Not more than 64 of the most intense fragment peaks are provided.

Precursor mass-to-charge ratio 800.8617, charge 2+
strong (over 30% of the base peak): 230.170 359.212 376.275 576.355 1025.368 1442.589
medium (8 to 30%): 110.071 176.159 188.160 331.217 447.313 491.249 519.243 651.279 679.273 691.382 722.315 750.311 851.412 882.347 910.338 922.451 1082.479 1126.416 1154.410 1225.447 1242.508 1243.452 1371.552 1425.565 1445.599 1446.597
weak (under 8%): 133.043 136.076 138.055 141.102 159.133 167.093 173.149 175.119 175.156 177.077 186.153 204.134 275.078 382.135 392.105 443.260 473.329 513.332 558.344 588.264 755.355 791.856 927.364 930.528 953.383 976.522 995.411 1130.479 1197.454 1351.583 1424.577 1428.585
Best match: [+229.1629]-EC[+57.0215]C[+57.0215]AC[+57.0215]DEAK[+229.1629]
Estimated confidence: confident, 99%
Lower-ranked matches: n/a
PTMs: a TMT 6/10/11-plex tag on the N-terminus, carbamidomethylation on C2, carbamidomethylation on C3, carbamidomethylation on C5 and a TMT 6/10/11-plex tag on K9
Elemental formula: C57[13C]8H107N15[15N]2O23S3
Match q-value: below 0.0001
Source protein: Spondin-1 (fat-spondin, Q7KN04)
Position in protein: 184-192
Observed mass: 1599.709 Da
Annotation:
m/z 376.275: y1
m/z 447.313: y2
m/z 576.355: y3
m/z 691.382: y4
m/z 851.412: y5
m/z 922.451: y6
m/z 1082.479: y7
m/z 1242.508: y8
m/z 359.212: b1
m/z 519.243: b2
m/z 679.273: b3
m/z 750.311: b4
m/z 910.338: b5
m/z 1025.368: b6
m/z 1154.410: b7
m/z 1225.447: b8
m/z 558.344: y3-H2O
m/z 331.217: a1
m/z 491.249: a2
m/z 651.279: a3
m/z 722.315: a4
m/z 882.347: a5
m/z 1126.416: a7
m/z 1197.454: a8
m/z 791.856: precursor-H2O++
m/z 392.105: internal C[+57.0215]C[+57.0215]A
m/z 133.043: imm. C(cam)
m/z 230.170: whole tag

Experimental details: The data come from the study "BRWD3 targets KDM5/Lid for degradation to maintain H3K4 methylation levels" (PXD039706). The sample derives from Drosophila melanogaster. Sample conditions: material: embryos; time: 18-24 h after egg laying; extract: anti-HA immunoprecipitation; mixed conditions: BRWD3-HA IP and Oregon-R control IP, 3 replicates each. Cleaved with trypsin. The measurements used Orbitrap Fusion as the mass spectrometer and HCD for fragmentation.